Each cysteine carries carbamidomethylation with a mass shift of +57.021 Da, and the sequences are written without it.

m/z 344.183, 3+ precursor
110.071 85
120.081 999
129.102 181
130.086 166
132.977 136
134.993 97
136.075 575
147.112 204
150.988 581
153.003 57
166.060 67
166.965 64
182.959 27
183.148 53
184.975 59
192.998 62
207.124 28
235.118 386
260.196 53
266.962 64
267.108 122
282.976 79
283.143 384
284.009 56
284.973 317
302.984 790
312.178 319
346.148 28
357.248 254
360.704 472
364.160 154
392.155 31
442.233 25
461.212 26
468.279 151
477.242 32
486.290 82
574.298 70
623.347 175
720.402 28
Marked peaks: {"110.071": "imm(H)", "120.081": "imm(F)", "129.102": "y1-H2O+", "130.086": "y1-NH3+", "136.075": "imm(Y)", "147.112": "y1+", "207.124": "PH-CO internal", "235.118": "PH internal", "260.196": "y2+", "267.108": "HE internal", "283.143": "a2+", "312.178": "y5++", "346.148": "PHE-H2O internal", "357.248": "y3+", "360.704": "y6++", "364.160": "PHE internal", "442.233": "y7++", "461.212": "PHEP internal", "468.279": "y4-H2O+", "477.242": "HEPL internal", "486.290": "y4+", "574.298": "PHEPL internal", "623.347": "y5+", "720.402": "y6+"}
Peptide candidates:
1) FYPHEPLK (99%)
Chemical formula: C51H71N11O12; Bonds covered: 7 of 7; Protein: FERM domain-containing protein 3 (FRMD3, A2A2Y4); Taxon: Homo sapiens; Precursor neutral mass: 1029.527 Da; Order not shown by the fragments: none

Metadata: Material from Homo sapiens was analysed. Proteolysis: trypsin. Peptides were fragmented with HCD.